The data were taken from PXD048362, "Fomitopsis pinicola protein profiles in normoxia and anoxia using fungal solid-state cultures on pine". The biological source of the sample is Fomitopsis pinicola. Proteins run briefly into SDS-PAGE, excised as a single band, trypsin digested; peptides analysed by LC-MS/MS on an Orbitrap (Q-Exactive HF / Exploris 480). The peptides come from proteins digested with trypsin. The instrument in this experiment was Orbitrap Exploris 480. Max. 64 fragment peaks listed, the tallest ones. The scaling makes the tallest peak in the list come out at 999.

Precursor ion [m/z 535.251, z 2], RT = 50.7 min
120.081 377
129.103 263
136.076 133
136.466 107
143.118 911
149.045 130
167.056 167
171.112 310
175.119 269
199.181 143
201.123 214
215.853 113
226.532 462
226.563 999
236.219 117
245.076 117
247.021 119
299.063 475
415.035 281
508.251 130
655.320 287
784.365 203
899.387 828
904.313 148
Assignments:
175.119  y1 +R
508.251  y4 +GFE
655.320  y5 +F
784.365  y6 +E
899.387  y7 +D
171.112  b2 +AV
143.118  a2
245.076  int. DE
120.081  Imm-F
Best candidate: AVDEFGFER
ID confidence: firm, 99%
PTMs: none
Elemental formula: C48H68N12O16
Matched intensity: 47%
Bond coverage: 5 of 8
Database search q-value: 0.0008
Source protein: FAD/NAD-binding domain-containing protein (FOMPIDRAFT_158811, S8ETJ1)
Measured neutral mass: 1068.487 Da